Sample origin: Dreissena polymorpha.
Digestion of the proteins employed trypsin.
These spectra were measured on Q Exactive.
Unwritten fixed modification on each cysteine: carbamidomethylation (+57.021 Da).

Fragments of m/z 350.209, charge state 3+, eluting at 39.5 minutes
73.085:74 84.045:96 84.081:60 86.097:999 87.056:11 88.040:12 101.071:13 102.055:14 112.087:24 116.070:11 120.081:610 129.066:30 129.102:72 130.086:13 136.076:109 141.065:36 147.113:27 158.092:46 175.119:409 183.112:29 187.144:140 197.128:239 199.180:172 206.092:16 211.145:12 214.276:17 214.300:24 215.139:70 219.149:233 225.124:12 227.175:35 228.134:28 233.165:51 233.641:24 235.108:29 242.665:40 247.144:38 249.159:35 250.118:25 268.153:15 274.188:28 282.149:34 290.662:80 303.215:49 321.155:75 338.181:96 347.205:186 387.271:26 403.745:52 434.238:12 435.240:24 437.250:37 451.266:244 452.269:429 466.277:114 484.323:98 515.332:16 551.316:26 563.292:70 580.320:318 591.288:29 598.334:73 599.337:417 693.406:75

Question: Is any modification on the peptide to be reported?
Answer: No.

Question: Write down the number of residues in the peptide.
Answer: Its length is 8 residues.

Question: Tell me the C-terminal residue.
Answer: The residue is arginine (R).

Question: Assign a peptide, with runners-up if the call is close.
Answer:
  ELLLNYKR	almost certain, 99%

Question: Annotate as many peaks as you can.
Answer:
| m/z | ion |
|---|---|
| 84.045 | E-H2O immonium |
| 84.081 | K-NH3 immonium |
| 86.097 | L/I immonium |
| 87.056 | N immonium |
| 102.055 | a1 |
| 112.087 | R-NH3 immonium |
| 136.076 | Y immonium |
| 158.092 | y1-NH3 |
| 175.119 | y1 |
| 199.180 | int(LL-CO) |
| 215.139 | a2 |
| 225.124 | b2-H2O |
| 227.175 | int(LL) |
| 228.134 | int(LN) |
| 233.641 | y3++ |
| 282.149 | y4-NH3++ |
| 290.662 | y4++ |
| 303.215 | y2 |
| 347.205 | y5++ |
| 403.745 | y6++ |
| 466.277 | y3 |
| 563.292 | y4-NH3 |
| 580.320 | y4 |
| 693.406 | y5 |